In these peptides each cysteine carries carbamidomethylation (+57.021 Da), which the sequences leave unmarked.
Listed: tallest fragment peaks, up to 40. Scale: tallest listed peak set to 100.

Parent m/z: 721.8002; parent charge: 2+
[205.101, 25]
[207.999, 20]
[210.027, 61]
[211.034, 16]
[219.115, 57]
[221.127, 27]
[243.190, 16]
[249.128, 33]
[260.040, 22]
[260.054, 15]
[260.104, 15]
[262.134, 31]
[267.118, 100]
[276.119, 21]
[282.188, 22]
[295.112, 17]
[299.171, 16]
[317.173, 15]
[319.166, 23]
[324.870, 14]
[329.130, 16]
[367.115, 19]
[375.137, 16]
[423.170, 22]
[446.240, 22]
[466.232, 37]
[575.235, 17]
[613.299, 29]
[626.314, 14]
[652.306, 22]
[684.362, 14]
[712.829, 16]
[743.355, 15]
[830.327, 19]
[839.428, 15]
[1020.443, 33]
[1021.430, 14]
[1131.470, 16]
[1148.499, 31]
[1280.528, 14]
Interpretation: YMQDYEFFGDK
How sure: 99%
Formula: C67H87N13O21S
Calculated monoisotopic mass: 1441.5860 Da
Matched intensity: 33%
Backbone bonds with an ion: 5 of 10
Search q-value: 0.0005
Source protein: Small ribosomal subunit protein uS15m (MRPS28, P21771)
Protein positions: 251-261
Protein's organism: Saccharomyces cerevisiae
Residues the ladder does not order: Y1-M2, D4-E6, G9-K11
Explained peaks:
319.166  y3+
466.232  y4+
613.299  y5+
1020.443  y8+
1148.499  y9+
295.112  b2+
423.170  b3+
1131.470  y9-NH3+
267.118  a2+
375.137  internal MQD

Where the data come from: This sample is of Saccharomyces cerevisiae origin. The sample: material: mitochondria. Digested with trypsin. Tandem mass spectra were obtained on impact II. Multiply charged fragments may be listed at their singly charged m/z, since the data were charge-deconvoluted.